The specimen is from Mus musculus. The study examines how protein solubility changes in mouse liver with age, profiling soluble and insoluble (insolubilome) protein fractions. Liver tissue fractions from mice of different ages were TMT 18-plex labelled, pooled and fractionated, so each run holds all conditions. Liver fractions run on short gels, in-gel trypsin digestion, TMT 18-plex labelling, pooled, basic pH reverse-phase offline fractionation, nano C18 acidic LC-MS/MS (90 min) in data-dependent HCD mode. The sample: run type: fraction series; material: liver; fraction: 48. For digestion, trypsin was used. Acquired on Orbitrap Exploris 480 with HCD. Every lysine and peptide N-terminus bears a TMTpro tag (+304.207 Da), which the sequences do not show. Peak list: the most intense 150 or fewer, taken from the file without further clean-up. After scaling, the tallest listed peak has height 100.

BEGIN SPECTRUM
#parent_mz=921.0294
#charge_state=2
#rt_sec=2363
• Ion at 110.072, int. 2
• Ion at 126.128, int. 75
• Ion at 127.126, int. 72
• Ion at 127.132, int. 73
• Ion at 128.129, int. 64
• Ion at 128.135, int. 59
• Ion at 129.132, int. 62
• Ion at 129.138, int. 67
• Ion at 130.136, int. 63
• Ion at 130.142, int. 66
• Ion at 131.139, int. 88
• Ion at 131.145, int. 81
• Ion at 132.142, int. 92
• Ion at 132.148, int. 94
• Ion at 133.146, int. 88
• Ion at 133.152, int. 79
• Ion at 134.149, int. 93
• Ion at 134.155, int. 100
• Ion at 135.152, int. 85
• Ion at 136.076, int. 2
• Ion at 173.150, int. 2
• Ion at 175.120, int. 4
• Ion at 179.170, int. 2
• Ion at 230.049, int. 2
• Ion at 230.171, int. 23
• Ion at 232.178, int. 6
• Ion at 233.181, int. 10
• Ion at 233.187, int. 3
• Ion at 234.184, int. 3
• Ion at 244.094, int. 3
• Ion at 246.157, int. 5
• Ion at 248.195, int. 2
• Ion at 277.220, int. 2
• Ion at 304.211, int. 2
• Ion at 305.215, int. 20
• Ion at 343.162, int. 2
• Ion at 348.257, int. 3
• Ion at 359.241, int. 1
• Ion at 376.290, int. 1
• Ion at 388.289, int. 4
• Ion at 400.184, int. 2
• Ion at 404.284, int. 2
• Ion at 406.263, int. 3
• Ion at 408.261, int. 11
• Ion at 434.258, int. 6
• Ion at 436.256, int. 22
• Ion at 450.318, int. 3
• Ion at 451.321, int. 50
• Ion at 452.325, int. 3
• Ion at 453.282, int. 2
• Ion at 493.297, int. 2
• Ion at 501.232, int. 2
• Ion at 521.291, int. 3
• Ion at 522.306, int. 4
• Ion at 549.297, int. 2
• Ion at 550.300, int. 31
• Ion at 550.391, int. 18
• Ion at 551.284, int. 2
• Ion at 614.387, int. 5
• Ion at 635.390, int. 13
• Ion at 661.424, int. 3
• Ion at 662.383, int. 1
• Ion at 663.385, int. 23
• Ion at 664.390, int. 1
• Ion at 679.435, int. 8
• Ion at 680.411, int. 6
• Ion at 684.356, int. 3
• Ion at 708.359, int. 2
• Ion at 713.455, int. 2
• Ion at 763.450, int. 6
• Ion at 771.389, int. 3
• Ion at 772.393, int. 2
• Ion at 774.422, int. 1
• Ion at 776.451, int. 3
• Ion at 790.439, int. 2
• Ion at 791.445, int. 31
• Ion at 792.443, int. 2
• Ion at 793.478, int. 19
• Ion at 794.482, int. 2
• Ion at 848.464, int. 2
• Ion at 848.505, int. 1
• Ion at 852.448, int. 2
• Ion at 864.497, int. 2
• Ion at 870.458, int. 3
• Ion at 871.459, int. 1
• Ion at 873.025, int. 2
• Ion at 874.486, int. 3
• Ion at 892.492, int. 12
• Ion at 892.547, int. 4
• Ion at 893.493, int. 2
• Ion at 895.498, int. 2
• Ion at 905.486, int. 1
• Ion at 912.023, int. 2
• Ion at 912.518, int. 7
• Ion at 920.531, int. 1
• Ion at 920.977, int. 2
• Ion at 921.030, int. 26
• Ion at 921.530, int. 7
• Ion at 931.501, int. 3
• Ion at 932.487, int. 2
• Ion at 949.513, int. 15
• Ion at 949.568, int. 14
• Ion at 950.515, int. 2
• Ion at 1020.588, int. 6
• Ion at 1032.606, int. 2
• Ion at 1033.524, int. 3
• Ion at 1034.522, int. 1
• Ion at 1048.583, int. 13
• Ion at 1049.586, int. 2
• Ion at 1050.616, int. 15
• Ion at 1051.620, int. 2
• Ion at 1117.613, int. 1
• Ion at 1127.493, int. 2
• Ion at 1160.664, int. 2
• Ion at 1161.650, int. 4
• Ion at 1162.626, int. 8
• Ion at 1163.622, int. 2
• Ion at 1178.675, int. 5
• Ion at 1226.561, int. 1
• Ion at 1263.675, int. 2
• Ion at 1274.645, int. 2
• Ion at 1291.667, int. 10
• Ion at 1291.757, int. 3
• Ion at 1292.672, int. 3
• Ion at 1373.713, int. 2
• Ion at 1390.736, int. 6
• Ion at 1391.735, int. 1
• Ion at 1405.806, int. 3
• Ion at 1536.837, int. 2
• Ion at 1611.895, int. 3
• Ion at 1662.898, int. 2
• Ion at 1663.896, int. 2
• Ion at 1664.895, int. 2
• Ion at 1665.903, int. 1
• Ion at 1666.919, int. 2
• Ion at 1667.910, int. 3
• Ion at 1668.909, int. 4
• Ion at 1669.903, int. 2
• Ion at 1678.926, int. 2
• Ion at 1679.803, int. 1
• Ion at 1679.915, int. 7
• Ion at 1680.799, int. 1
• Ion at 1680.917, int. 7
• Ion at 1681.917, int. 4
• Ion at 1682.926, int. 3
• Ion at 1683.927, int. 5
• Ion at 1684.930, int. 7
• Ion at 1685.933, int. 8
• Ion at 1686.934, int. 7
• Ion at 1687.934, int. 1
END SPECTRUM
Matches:
- MNLQTGVNEVK: very high
Mods: only the fixed ones | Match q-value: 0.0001 | Protein's organism: Mus musculus | Order taken from the database: none
Fragment ions: 451.32: y1, 550.39: y2, 679.44: y3, 793.48: y4, 892.55: y5, 949.57: y6, 1050.62: y7, 1178.68: y8, 1291.76: y9, 1405.81: y10, 436.26: b1, 550.30: b2, 663.39: b3, 791.45: b4, 892.49: b5, 949.51: b6, 1048.58: b7, 1162.63: b8, 1291.67: b9, 1390.74: b10, 661.42: y3-H2O, 776.45: y4-NH3, 1032.61: y7-H2O, 1160.66: y8-H2O, 1161.65: y8-NH3, 774.42: b4-NH3, 874.49: b5-H2O, 931.50: b6-H2O, 932.49: b6-NH3, 1274.65: b9-NH3, 1373.71: b10-NH3, 408.26: a1, 522.31: a2, 635.39: a3, 763.45: a4, 864.50: a5, 1020.59: a7, 1263.68: a9, 912.02: parent-H2O++, 912.52: parent-NH3++, 921.03: parent++, 244.09: NE internal, 343.16: VNE internal, 400.18: GVNE internal, 305.22: intact tag, 126.13: reporter, 127.13: reporter, 127.13: reporter, 128.13: reporter, 128.14: reporter, 129.13: reporter, 129.14: reporter, 130.14: reporter, 130.14: reporter, 131.14: reporter, 131.15: reporter, 132.14: reporter, 132.15: reporter, 133.15: reporter, 133.15: reporter, 134.15: reporter, 134.16: reporter, 135.15: reporter, 452.33: y1 isotope, 664.39: b3 isotope, 792.44: b4 isotope, 794.48: y4 isotope, 893.49: b5 isotope, 921.53: parent++ isotope, 950.52: b6 isotope, 1049.59: b7 isotope, 1051.62: y7 isotope, 1163.62: b8 isotope, 1292.67: b9 isotope, 1391.74: b10 isotope